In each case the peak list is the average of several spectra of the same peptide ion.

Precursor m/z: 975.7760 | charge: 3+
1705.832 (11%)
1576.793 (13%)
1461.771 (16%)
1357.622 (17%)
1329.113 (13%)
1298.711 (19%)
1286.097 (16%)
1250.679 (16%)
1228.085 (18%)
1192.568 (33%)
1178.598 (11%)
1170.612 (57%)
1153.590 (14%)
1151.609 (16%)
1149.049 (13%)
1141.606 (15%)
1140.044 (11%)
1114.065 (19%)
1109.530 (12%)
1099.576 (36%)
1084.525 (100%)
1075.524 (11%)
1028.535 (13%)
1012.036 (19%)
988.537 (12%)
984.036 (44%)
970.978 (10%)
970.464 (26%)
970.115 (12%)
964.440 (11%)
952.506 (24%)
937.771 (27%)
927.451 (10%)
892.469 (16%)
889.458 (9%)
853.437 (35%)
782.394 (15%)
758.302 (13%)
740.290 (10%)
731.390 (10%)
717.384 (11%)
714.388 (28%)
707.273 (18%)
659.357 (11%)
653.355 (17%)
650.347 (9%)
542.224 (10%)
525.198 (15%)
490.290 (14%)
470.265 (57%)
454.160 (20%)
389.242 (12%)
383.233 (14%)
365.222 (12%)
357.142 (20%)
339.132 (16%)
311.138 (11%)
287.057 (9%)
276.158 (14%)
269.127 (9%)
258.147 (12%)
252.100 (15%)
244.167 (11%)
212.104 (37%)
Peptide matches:
  NPGSDASEPMSFEDYKAFVAEYTLEK | 99%
Modified residues: none
Chemical formula: C130H189N29O46S
Monoisotopic mass: 2924.3062 Da
Share of listed intensity explained: 65%
Bonds covered: 20 of 25
Peaks accounted for: {"b2": 212.104, "b3-NH3": 252.100, "y2-H2O": 258.147, "b3": 269.127, "y2": 276.158, "b4-NH3": 339.132, "internal-PGSD": 357.142, "y3": 389.242, "b5-NH3": 454.160, "y4": 490.290, "b6-NH3": 525.198, "b6": 542.224, "y5": 653.355, "internal-PMSFED": 707.273, "y12^2+": 731.390, "b8-H2O": 740.290, "b8": 758.302, "y6": 782.394, "y7": 853.437, "y25^3+": 937.771, "y8": 952.506, "prec-NH3^3+": 970.115, "prec-NH3^3+ iso1": 970.464, "y18-H2O^2+": 1075.524, "y18^2+": 1084.525, "y9": 1099.576, "y19-H2O^2+": 1140.044, "y19^2+": 1149.049, "y10-NH3": 1153.590, "y10": 1170.612, "y20^2+": 1192.568, "y21^2+": 1228.085, "y11": 1298.711, "y23^2+": 1329.113, "y24^2+": 1357.622, "y12": 1461.771, "y13": 1576.793, "y14": 1705.832}

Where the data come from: Sample organism: Escherichia coli. Method used for fragmentation: HCD.